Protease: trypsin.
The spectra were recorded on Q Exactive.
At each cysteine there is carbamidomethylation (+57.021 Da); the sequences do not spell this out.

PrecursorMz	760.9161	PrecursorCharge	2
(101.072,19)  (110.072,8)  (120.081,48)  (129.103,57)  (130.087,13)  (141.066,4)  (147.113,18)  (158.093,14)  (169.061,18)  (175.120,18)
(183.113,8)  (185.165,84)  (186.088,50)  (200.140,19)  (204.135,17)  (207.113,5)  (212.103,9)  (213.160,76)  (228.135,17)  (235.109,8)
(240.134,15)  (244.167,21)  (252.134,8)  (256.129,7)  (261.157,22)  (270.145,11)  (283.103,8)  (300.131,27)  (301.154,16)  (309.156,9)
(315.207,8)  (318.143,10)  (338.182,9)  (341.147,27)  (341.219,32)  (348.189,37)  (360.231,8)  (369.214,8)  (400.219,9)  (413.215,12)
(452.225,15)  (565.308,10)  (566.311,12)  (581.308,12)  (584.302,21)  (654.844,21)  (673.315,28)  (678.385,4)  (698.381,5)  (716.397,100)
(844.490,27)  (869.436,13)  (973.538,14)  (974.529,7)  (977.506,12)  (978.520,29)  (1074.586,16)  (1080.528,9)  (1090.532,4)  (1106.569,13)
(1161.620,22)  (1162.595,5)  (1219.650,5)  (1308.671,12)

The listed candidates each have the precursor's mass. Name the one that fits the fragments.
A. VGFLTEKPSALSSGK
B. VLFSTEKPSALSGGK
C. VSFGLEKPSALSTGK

Chosen: B (VLFSTEKPSALSGGK).

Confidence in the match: 0.99
Ions assigned:
m/z 120.08: imm F
m/z 129.10: y1-H2O
m/z 130.09: y1-NH3
m/z 147.11: y1
m/z 185.17: a2
m/z 204.14: y2
m/z 207.11: int FS-CO
m/z 213.16: b2
m/z 235.11: int FS
m/z 256.13: int PSA
m/z 261.16: y3
m/z 348.19: y4
m/z 360.23: b3
m/z 369.21: int PSAL
m/z 581.31: y12(2+)
m/z 654.84: y13(2+)
m/z 698.38: y8-H2O
m/z 716.40: y8
m/z 844.49: y9
m/z 973.54: y10
m/z 1074.59: y11
m/z 1161.62: y12
m/z 1308.67: y13